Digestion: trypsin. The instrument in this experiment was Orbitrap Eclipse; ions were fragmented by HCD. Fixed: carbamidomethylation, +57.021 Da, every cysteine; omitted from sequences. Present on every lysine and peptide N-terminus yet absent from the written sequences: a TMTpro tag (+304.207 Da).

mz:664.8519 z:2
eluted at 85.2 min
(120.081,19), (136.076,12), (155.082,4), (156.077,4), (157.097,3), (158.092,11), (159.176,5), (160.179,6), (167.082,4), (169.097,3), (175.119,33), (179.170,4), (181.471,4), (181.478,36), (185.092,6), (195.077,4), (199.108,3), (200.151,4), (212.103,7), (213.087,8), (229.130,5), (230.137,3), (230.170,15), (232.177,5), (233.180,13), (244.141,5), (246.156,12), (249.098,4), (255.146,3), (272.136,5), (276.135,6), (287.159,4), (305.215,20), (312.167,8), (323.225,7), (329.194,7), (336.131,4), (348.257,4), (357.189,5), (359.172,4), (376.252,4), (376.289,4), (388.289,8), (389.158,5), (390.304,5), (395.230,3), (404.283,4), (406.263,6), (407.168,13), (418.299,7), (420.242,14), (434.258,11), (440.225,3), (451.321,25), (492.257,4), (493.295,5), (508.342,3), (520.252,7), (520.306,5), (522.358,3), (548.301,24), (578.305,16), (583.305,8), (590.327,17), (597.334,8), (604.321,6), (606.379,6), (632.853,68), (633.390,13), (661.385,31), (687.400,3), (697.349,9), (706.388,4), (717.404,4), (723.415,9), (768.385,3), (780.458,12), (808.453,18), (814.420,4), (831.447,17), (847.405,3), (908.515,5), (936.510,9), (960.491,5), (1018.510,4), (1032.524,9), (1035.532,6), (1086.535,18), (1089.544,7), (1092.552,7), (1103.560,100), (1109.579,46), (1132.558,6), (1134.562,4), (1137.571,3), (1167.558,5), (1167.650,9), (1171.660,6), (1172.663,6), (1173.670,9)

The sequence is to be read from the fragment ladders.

The precursor sits at m/z 664.8519 with charge 2+, so the neutral mass is 1327.689 Da.

We read the b series from the N-terminus, starting from a proton (1.007):
b1 434.258: +433.251 = E with the terminal +304.21
b2 548.301: +114.043 = N
b3 661.385: +113.084 = L/I
b4 808.453: +147.068 = F
b5 936.510: +128.057 = Q
End of the b ladder to MH+ - H2O: 374.18 = an unread stretch

So far the sequence reads ENLFQ[374.18 Da], with masses in place of the unread parts. Mass does not tell L from I, so L stands for either.

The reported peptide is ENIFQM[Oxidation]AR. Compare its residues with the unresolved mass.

374.18 Da is M[Oxidation]AR, whose residues add up to 374.174.
Peptide mass: 1327.688 Da (calculated).

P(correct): 99%
Matched peaks:
- 175.119: y1
- 246.156: y2
- 434.258: b1
- 548.301: b2
- 661.385: b3
- 808.453: b4
- 936.510: b5
- 158.092: y1-NH3
- 229.130: y2-NH3
- 329.194: y3-CH4SO
- 604.321: y5-CH4SO
- 717.404: y6-CH4SO
- 831.447: y7-CH4SO
- 406.263: a1
- 520.306: a2
- 633.390: a3
- 780.458: a4
- 908.515: a5
- 632.853: precursor-CH4SO++
- 120.081: imm(F)
- 305.215: tag ion